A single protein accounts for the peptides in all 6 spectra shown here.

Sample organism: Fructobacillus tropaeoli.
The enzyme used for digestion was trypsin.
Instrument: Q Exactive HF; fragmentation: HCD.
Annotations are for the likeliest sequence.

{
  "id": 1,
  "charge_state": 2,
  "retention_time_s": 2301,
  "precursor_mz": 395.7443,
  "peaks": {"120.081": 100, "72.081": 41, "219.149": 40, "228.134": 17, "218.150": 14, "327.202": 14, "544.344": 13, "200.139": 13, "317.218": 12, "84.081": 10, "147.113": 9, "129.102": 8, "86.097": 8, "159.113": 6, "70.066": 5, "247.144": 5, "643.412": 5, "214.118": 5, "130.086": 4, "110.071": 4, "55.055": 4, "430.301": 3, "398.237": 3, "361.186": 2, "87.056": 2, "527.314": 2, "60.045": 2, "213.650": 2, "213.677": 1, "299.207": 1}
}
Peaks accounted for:
147.113	y1
218.150	y2
317.218	y3
430.301	y4
544.344	y5
643.412	y6
247.144	b2
361.186	b3
129.102	y1-H2O
130.086	y1-NH3
200.139	y2-H2O
299.207	y3-H2O
527.314	y5-NH3
219.149	a2
214.118	internal VN
228.134	internal NI
327.202	internal VNI
398.237	internal NIVA
72.081	immonium V
84.081	immonium K-NH3
86.097	immonium L/I
87.056	immonium N
120.081	immonium F
Proposed peptide: FVNIVAK
Match confidence: very strong, 99%

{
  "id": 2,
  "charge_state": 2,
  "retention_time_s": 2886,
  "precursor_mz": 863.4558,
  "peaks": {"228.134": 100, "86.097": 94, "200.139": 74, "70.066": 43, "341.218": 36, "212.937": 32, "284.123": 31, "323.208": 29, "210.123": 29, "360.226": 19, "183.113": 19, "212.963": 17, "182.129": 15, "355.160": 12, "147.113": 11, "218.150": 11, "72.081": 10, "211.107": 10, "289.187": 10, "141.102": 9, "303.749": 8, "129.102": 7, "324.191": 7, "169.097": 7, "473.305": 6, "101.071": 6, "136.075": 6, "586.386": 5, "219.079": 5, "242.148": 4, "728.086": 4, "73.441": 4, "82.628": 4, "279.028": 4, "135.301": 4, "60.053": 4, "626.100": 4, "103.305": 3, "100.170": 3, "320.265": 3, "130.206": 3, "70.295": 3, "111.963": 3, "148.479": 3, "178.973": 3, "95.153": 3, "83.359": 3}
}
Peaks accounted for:
147.113	y1
218.150	y2
289.187	y3
360.226	y4
473.305	y5
586.386	y6
228.134	b2
341.218	b3
129.102	y1-H2O
210.123	b2-H2O
211.107	b2-NH3
323.208	b3-H2O
324.191	b3-NH3
101.071	a1
200.139	a2
141.102	internal PA-CO
169.097	internal PA
284.123	internal PAD
355.160	internal PADA
70.066	immonium P
72.081	immonium V
86.097	immonium L/I
Proposed peptide: QVLPADASQDDLIAAAK
Match confidence: very strong, 99%

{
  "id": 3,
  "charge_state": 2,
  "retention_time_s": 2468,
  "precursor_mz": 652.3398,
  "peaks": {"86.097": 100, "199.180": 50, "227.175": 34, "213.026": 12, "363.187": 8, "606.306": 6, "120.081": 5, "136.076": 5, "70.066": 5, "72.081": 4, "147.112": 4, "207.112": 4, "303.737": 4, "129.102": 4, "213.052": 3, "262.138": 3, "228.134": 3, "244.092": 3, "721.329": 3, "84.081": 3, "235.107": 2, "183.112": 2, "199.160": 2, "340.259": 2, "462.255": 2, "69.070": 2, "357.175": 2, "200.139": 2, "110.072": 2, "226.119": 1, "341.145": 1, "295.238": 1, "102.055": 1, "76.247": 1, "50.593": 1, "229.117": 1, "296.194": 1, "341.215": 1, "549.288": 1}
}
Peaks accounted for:
147.112	y1
262.138	y2
363.187	y3
462.255	y4
549.288	y5
606.306	y6
721.329	y7
227.175	b2
340.259	b3
129.102	y1-H2O
199.180	a2
200.139	internal IN-CO
228.134	internal IN
244.092	internal NE
341.215	internal LIN
357.175	internal INE
72.081	immonium V
84.081	immonium K-NH3
86.097	immonium L/I
102.055	immonium E
Proposed peptide: LLINEDGSVTDK
Match confidence: very strong, 99%

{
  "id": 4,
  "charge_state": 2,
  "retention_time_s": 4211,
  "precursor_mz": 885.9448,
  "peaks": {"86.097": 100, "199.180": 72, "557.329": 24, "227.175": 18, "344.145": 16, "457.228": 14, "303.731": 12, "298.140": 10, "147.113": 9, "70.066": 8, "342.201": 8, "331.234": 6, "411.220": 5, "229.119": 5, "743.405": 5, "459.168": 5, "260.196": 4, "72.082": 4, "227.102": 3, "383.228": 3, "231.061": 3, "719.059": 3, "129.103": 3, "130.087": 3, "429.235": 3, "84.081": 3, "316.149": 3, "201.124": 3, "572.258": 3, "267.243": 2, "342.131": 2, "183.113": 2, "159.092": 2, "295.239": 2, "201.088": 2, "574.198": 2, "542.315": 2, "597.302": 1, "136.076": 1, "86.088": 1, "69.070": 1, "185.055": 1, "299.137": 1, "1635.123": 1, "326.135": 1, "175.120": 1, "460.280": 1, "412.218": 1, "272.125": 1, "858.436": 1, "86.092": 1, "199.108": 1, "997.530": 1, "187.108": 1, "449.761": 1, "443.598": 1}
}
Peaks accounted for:
147.113	y1
260.196	y2
331.234	y3
460.280	y4
557.329	y5
743.405	y6
858.436	y7
227.175	b2
342.201	b3
457.228	b4
129.103	y1-H2O
130.087	y1-NH3
199.180	a2
429.235	a4
199.108	internal PE-CO
201.088	internal EA
201.124	internal ID-CO
227.102	internal PE
229.119	internal ID
231.061	internal DD
298.140	internal PEA
344.145	internal IDD
459.168	internal DDLD
70.066	immonium P
84.081	immonium K-NH3
86.097	immonium L/I
159.092	immonium W
Proposed peptide: LIDDLDDLDWPEAIK
Match confidence: very strong, 99%

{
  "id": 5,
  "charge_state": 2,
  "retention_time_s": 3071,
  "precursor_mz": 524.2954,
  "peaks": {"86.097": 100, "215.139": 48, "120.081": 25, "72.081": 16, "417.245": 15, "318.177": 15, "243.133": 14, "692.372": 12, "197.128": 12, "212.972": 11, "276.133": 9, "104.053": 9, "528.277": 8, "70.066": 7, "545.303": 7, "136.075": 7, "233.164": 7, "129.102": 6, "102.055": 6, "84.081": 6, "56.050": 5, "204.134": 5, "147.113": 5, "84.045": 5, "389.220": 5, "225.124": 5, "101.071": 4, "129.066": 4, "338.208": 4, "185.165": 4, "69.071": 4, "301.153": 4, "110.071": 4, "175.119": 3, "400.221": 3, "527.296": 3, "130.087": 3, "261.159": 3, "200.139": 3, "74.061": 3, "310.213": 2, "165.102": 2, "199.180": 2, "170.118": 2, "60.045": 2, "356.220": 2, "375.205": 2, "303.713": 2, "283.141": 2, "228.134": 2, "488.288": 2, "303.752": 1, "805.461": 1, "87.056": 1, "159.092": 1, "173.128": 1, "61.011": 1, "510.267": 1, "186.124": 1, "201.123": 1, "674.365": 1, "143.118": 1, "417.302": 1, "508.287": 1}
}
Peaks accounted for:
147.113	y1
204.134	y2
318.177	y3
417.245	y4
545.303	y5
692.372	y6
805.461	y7
243.133	b2
356.220	b3
129.102	y1-H2O
130.087	y1-NH3
186.124	y2-H2O
301.153	y3-NH3
400.221	y4-NH3
528.277	y5-NH3
225.124	b2-H2O
338.208	b3-H2O
102.055	a1
215.139	a2
200.139	internal QV-CO
228.134	internal QV
233.164	internal IF-CO
261.159	internal IF
276.133	internal FQ
375.205	internal FQV
389.220	internal IFQ
488.288	internal IFQV
72.081	immonium V
84.045	immonium E-H2O
84.081	immonium K-NH3
86.097	immonium L/I
87.056	immonium N
101.071	immonium Q
120.081	immonium F
Proposed peptide: EIIFQVNGK
Match confidence: very strong, 99%

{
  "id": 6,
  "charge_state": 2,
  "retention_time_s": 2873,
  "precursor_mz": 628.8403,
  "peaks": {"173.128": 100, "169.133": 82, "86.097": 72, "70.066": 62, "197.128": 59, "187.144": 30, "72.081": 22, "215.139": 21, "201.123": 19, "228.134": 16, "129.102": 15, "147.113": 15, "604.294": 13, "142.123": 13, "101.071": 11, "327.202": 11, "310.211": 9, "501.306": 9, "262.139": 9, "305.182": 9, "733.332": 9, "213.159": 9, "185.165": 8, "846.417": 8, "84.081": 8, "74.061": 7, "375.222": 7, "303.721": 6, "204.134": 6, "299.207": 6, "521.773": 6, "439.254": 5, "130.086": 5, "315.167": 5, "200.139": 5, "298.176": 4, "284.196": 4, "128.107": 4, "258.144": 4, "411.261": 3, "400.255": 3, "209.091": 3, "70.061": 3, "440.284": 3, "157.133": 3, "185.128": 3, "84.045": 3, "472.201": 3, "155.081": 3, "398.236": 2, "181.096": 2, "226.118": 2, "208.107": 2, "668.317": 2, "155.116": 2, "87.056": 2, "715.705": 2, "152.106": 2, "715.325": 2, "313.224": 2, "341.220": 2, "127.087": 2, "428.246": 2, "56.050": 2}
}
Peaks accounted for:
147.113	y1
262.139	y2
375.222	y3
604.294	y6
733.332	y7
846.417	y8
521.773	y10(2+)
215.139	b2
411.261	b4
129.102	y1-H2O
130.086	y1-NH3
715.325	y7-H2O
197.128	b2-H2O
187.144	a2
284.196	a3
185.165	internal VI-CO
213.159	internal VI
298.176	internal TPV
310.211	internal PVI
439.254	internal PVIE
70.066	immonium P
72.081	immonium V
74.061	immonium T
84.045	immonium E-H2O
84.081	immonium K-NH3
86.097	immonium L/I
Proposed peptide: ITPVIEGGDIDK
Match confidence: very strong, 99%
Apparently also in the isolation window: TVGGIVLAANTQEKPVTGK, 3+, precursor 628.36. Ions: b2 201.123, y2 204.134, b3 258.144, y3 305.182, b4 315.167, y5 501.306

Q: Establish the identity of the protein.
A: Leucine--tRNA ligase (leuS, A0ABN9YPF6).

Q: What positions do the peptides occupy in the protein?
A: LIDDLDDLDWPEAIK (204-218), ITPVIEGGDIDK (360-371), LLINEDGSVTDK (638-649), EIIFQVNGK (751-759), QVLPADASQDDLIAAAK (764-780), FVNIVAK (804-810).

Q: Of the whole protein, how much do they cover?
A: 72 of the 810 residues, or 9%.